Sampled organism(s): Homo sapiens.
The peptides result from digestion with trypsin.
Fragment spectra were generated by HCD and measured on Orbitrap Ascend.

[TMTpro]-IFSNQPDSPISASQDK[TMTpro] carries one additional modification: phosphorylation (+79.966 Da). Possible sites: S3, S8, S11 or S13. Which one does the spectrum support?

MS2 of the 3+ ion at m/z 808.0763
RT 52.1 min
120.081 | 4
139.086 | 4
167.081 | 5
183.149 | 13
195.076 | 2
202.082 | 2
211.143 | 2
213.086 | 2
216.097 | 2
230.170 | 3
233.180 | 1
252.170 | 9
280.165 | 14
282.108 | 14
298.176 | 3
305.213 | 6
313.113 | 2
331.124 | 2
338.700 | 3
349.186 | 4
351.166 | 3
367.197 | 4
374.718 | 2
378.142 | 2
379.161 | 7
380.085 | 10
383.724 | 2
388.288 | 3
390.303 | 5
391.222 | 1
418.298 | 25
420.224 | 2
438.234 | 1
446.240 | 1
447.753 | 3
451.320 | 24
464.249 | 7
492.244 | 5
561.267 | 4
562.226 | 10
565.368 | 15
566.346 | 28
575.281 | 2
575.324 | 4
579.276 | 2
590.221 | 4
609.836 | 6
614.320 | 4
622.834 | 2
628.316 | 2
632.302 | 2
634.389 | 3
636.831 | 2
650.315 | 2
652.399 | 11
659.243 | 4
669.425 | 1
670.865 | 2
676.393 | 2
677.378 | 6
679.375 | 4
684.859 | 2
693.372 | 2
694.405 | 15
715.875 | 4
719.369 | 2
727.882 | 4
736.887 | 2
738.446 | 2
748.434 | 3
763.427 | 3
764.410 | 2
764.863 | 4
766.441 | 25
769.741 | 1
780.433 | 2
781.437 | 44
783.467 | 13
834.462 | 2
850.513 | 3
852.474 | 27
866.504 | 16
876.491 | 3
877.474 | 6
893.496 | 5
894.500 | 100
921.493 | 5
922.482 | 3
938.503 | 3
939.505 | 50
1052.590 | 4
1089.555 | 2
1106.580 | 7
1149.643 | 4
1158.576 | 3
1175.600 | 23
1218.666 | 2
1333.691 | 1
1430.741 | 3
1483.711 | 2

Compatible with y8 2+ at 575.324, y6 at 939.505 and y8 at 1149.643: S8. Not compatible: S11. When tested against b3 at 652.399, b4 at 766.441 and b5 at 894.500, the placement at S8 holds and the placement at S3 does not. Looking at y4 at 781.437, y5 at 852.474 and y6 at 939.505, the match is with S8, not with S13. So it is S8: [TMTpro]-IFSNQPDS[Phospho]PISASQDK[TMTpro].

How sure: 0.99
Matched peaks: 120.081 [F immonium], 183.149 [internal PI-CO], 202.082 [internal SN], 211.143 [internal PI], 213.086 [internal PD], 216.097 [internal SQ], 280.165 [internal PIS-H2O], 298.176 [internal PIS], 305.213 [intact tag], 313.113 [internal SQD-H2O], 331.124 [internal SQD], 338.700 [y3-H2O 2+], 378.142 [internal S[Phospho]PI], 380.085 [internal PDS[Phospho]], 390.303 [a1], 391.222 [y4 2+], 418.298 [b1], 451.320 [y1], 565.368 [b2], 566.346 [y2], 575.324 [y8 2+], 590.221 [internal PDS[Phospho]PI], 609.836 [y9-H3PO4 2+], 634.389 [b3-H2O], 650.315 [y9-NH3 2+], 652.399 [b3], 676.393 [y3-H2O], 677.378 [y3-NH3], 694.405 [y3], 715.875 [y11-H3PO4 2+], 738.446 [a4], 748.434 [b4-H2O], 763.427 [y4-H2O], 764.410 [y4-NH3], 764.863 [y11 2+], 766.441 [b4], 781.437 [y4], 834.462 [y5-H2O], 852.474 [y5], 866.504 [a5], 876.491 [b5-H2O], 877.474 [b5-NH3], 894.500 [b5], 921.493 [y6-H2O], 922.482 [y6-NH3], 939.505 [y6], 1052.590 [y7], 1089.555 [b7-NH3], 1106.580 [b7], 1149.643 [y8], 1175.600 [b8-H3PO4], 1218.666 [y9-H3PO4], 1333.691 [y10-H3PO4], 1430.741 [y11-H3PO4], 1483.711 [b10]